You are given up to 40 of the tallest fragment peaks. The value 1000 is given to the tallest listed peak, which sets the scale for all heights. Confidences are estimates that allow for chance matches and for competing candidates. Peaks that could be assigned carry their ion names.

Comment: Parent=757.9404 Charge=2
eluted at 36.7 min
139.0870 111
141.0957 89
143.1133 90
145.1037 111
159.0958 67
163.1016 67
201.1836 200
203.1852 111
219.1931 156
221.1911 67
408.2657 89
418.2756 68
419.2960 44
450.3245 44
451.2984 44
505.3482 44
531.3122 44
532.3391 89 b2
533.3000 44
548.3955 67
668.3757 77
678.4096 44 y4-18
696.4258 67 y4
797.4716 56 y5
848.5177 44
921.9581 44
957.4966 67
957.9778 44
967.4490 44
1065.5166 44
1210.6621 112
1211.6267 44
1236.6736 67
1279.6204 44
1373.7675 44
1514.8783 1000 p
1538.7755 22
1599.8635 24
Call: (+304.21)-LNWTGTSK(+304.21) (90%)
PTMs: an iTRAQ 8-plex tag on the N-terminus and an iTRAQ 8-plex tag on K8
Molecular formula: C54[13C]14H111N17[15N]2O19
Theoretical neutral mass: 1513.8714 Da
Backbone bonds with an ion: 3 of 7
Measured neutral mass: 1513.866 Da
Order taken from the database: L1-N2, G5-K8

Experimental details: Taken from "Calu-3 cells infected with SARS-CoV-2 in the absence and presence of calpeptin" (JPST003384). Source organism: Homo sapiens. Sample details: strain: Calu-3; material: cells. The protein sample was treated with trypsin for digestion. Spectra were acquired on TripleTOF 5600.